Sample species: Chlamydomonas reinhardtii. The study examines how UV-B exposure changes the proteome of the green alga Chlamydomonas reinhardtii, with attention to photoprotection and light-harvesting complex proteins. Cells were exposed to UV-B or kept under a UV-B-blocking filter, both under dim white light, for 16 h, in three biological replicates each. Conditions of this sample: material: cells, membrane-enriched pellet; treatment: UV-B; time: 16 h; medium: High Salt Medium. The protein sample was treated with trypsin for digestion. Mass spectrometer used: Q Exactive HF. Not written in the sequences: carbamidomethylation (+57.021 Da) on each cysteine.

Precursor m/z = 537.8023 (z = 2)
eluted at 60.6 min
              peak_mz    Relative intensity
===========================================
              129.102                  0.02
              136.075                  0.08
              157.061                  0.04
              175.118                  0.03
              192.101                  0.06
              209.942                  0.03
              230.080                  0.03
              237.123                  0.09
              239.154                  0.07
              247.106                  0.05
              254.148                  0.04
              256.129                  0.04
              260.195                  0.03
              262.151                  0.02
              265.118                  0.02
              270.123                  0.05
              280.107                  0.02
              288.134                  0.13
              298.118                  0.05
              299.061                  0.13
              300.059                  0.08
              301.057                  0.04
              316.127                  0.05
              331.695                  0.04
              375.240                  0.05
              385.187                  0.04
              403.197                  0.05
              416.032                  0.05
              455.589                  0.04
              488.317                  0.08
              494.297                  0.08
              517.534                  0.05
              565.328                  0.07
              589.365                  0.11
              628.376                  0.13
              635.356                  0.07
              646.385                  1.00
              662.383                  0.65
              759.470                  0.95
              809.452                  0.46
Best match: EWLGTILSR (confidence 99%)
Elemental formula: C49H79N13O14
Monoisotopic mass: 1073.5869 Da
Matched intensity: 50%
Cleavages seen: 6 of 8
Measured neutral mass: 1073.590 Da
Residues the ladder does not order: E1-W2
Assigned peaks: 175.118: y1; 262.151: y2; 488.317: y4; 589.365: y5; 646.385: y6; 759.470: y7; 316.127: b2; 628.376: y6-H2O; 298.118: b2-H2O; 288.134: a2